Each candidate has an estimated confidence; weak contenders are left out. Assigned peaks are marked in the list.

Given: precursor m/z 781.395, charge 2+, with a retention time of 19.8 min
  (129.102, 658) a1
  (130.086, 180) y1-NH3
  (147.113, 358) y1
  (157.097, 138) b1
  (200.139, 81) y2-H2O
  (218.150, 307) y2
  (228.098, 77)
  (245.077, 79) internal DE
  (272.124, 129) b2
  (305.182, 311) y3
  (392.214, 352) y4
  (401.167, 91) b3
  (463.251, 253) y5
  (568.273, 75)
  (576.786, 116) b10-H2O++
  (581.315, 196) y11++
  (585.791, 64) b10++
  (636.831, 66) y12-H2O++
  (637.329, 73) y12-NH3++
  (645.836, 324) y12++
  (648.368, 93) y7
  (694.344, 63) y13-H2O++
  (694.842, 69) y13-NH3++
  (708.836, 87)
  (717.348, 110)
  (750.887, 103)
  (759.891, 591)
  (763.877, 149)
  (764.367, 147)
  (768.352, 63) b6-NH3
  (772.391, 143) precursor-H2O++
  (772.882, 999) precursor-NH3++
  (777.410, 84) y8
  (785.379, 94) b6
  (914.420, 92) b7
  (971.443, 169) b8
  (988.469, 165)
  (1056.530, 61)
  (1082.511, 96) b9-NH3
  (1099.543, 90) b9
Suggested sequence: [Carbamyl]-LDELRDEGKASSAK - 99%
Modifications: carbamylation on the N-terminus; Monoisotopic mass: 1560.7744 Da; Intensity explained: 79%; Bond coverage: 11 of 13; Source protein: Albumin (ALB, P02768); Taxon: Homo sapiens; Order not shown by the fragments: L4-D6

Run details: The sample was prepared from Homo sapiens. Recorded for this sample: material: lung tissue; clinical group: lung squamous cell carcinoma tumor; method: label-free LC-MS/MS, Q Exactive, basic reversed-phase fractionation; fraction: bRPLC fraction 11. Digestion of the proteins employed trypsin. The fragmentation method was HCD.